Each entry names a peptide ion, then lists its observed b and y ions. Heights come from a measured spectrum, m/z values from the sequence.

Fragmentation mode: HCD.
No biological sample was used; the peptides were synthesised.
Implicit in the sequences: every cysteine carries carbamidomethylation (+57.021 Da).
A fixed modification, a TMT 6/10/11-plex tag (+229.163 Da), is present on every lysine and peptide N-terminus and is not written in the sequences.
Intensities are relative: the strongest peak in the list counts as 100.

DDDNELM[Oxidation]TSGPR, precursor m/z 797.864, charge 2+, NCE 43
175.119 28 y1
272.172 19 y2
329.193 38 y3
345.197 54 b1
416.225 69 y4
460.224 64 b2
517.273 27 y5
575.251 88 b3
689.294 47 b4
818.337 100 b5
931.421 35 b6

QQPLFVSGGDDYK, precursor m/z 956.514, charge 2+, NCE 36
358.229 91 b1
376.276 37 y1
486.287 100 b2
539.339 81 y2
583.340 5 b3
654.366 32 y3
696.424 25 b4
826.414 5 y5
843.493 35 b5
883.436 21 y6
942.561 25 b6
970.468 54 y7
1029.593 5 b7
1069.536 23 y8
1216.605 18 y9
1258.663 6 b10
1373.690 16 b11
1426.742 52 y11

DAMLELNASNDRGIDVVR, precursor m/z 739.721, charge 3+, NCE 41
175.119 100 y1
274.187 10 y2
345.197 44 b1
373.256 92 y3
407.748 29 y7^2
416.234 40 b2
465.262 3 y8^2
488.283 8 y4
522.283 2 y9^2
547.275 73 b3
565.799 2 y10^2
601.367 3 y5
658.388 26 y6
660.359 46 b4
714.881 7 y13^2
779.403 3 y14^2
789.401 67 b5
814.489 5 y7
835.945 2 y15^2
865.441 2 b14^2
901.465 3 y16^2
902.485 14 b6
922.954 34 b15^2
936.983 8 y17^2
972.488 3 b16^2
1016.528 6 b7
1022.023 2 b17^2
1087.566 2 b8
1403.667 2 b11

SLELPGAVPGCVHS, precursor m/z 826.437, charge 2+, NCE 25
243.109 41 y2
317.202 3 b1
342.177 8 y3
430.286 4 b2
502.208 2 y4
559.229 3 y5
559.329 14 b3
656.282 100 y6
672.413 39 b4
755.350 6 y7
769.466 2 b5
773.916 50 b13^2
883.409 1 y9
897.524 18 b7
980.462 14 y10
996.593 76 b8
1093.546 3 y11
1150.667 1 b10
1310.698 3 b11
1409.766 8 b12

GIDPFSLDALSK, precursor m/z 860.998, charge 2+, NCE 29
287.192 2 b1
376.276 6 y1
400.276 8 b2
463.308 9 y2
515.303 100 b3
576.392 3 y3
647.429 20 y4
759.424 2 b5
762.456 5 y5
846.456 3 b6
875.540 4 y6
959.540 2 b7
962.572 4 y7
1074.567 13 b8
1145.604 2 b9
1206.693 64 y9
1258.688 3 b10
1321.720 4 y10
1345.720 2 b11

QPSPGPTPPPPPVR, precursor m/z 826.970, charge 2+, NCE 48
175.119 30 y1
274.187 2 y2
358.229 100 b1
371.240 10 y3
380.229 4 y7^2
455.282 9 b2
468.293 21 y4
542.314 25 b3
565.346 35 y5
662.398 26 y6
696.388 16 b5
759.451 34 y7
860.499 2 y8
894.488 5 b7
957.552 3 y9
1014.573 4 y10
1111.626 5 y11
1295.711 5 y13

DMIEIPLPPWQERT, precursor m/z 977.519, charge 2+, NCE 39
276.167 12 y2
345.197 82 b1
405.209 3 y3
457.230 1 y7^2
476.238 69 b2
533.268 4 y4
589.322 45 b3
718.364 100 b4
816.400 6 y6
831.448 30 b5
913.453 22 y7
917.990 1 b13^2
928.501 6 b6
1026.537 2 y8
1041.585 8 b7
1123.589 32 y9
1236.674 10 y10
1365.716 5 y11
1478.800 3 y12
1609.841 4 y13

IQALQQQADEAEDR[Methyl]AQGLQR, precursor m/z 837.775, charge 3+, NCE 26
175.119 21 y1
343.254 32 b1
421.751 99 y7^2
471.313 10 b2
473.283 6 y4
479.265 29 y8^2
542.350 11 b3
579.305 24 y10^2
643.826 100 y11^2
655.434 17 b4
783.493 14 b5
800.887 7 y14^2
864.917 9 y15^2
920.474 12 b14^2
955.992 6 b15^2
985.488 10 y17^2
1020.021 8 b16^2
1021.006 15 y18^2
1039.610 5 b7
1085.036 31 y19^2
1105.074 11 b18^2
1169.103 22 b19^2
1225.674 24 b9
1554.796 11 b12
1669.823 19 b13

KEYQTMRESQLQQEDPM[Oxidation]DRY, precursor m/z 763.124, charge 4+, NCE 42
182.081 33 y1
294.218 13 b1^2
338.182 100 y2
358.739 33 b2^2
440.271 27 b3^2
453.209 33 y3
465.932 13 b7^3
504.300 33 b4^2
537.957 10 b9^3
554.824 33 b5^2
580.643 43 b10^3
587.428 20 b1
618.338 17 b11^3
620.344 17 b6^2
661.024 43 b12^3
697.297 43 y5
703.710 17 b13^3
762.916 63 b8^2
785.067 23 b15^3
806.432 33 b9^2
870.461 73 b10^2
927.003 30 b11^2
991.032 30 b12^2

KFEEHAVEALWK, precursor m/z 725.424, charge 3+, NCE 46
294.218 11 b1^2
367.752 8 b2^2
376.276 67 y1
432.273 59 b3^2
496.794 99 b4^2
562.355 53 y2
565.324 100 b5^2
587.428 28 b1
591.845 2 y8^2
600.843 48 b6^2
650.377 10 b7^2
675.439 15 y3
714.898 7 b8^2
734.497 11 b2
746.476 13 y4
750.417 1 b9^2
863.539 26 b3
875.519 9 y5
992.582 34 b4
1129.641 5 b5
1200.678 2 b6
1428.789 2 b8

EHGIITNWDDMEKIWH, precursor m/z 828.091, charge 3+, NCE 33
156.077 100 y1
277.150 10 b3^2
333.692 17 b4^2
342.156 31 y2
359.213 13 b1
390.234 12 b5^2
406.753 3 y4^2
440.758 4 b6^2
455.240 5 y3
471.274 2 y5^2
496.272 13 b2
497.780 14 b7^2
536.794 8 y6^2
553.293 21 b3
590.819 7 b8^2
594.308 7 y7^2
648.333 8 b9^2
651.821 3 y8^2
666.377 35 b4
705.846 15 b10^2
744.861 5 y9^2
779.461 23 b5
812.498 9 y4
835.888 3 b12^2
852.406 3 y11^2
880.509 4 b6
941.541 7 y5
994.552 15 b7
1014.517 32 b13^2
1062.530 7 y15^2
1071.059 24 b14^2
1072.581 6 y6
1164.098 15 b15^2
1180.631 3 b8
1187.608 7 y7
1295.658 5 b9
1302.635 8 y8
1410.685 5 b10

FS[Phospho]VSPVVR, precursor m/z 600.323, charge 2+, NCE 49
175.119 100 y1
274.187 6 y2
373.256 3 y3
377.239 19 b1
470.309 20 y4
557.341 8 y5
656.409 7 y6

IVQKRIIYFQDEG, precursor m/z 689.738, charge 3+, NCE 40
205.082 5 y2
343.254 100 b1
442.323 49 b2
464.323 29 b4^2
542.374 38 b5^2
570.381 26 b3
598.916 25 b6^2
655.458 32 b7^2
736.990 29 b8^2
810.524 20 b9^2
862.980 8 y12^2
932.066 11 b11^2